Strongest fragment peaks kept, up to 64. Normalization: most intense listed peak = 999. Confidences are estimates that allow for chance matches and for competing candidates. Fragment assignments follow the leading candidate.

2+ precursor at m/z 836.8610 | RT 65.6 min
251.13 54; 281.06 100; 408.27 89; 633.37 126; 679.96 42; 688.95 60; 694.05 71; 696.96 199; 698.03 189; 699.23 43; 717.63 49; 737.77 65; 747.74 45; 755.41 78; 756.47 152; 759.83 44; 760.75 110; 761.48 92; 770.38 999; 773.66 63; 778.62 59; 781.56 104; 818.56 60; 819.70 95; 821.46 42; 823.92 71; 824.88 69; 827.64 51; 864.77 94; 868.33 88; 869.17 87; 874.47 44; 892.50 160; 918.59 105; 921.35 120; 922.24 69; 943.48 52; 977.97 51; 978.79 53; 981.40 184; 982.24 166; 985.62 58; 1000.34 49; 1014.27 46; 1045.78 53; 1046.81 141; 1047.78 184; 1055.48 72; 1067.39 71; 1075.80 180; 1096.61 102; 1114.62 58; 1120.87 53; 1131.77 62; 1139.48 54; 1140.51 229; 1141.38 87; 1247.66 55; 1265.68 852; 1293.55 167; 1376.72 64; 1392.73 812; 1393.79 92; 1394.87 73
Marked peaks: a2 = 251.13; y2 = 281.06; b3 = 408.27; y10++ = 633.37; b11++ = 696.96; y6 = 755.41; b12++ or y12-H2O++ = 770.38; b6 = 781.56; y7-H2O = 874.47; y7 = 892.50; b7 = 918.59; y8 = 1055.48; y10-H2O = 1247.66; y10 = 1265.68; b10 = 1293.55; y11-H2O = 1376.72; b11 = 1392.73; b11 iso1 = 1393.79
Ranked matches:
#1 DYEPLYHPDYVFD (99%)
Calculated mass: 1671.7093 Da
Share of listed intensity explained: 51%
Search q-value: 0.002

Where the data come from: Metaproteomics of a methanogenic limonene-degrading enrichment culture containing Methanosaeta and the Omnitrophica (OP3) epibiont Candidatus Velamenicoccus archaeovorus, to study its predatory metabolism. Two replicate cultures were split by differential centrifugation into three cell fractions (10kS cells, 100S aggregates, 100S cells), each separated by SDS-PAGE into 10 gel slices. The digest was prepared with trypsin. Spectra were acquired by CID fragmentation; the instrument was LTQ Orbitrap Velos. Fragments were measured at unit resolution, so match them within 0.5 m/z.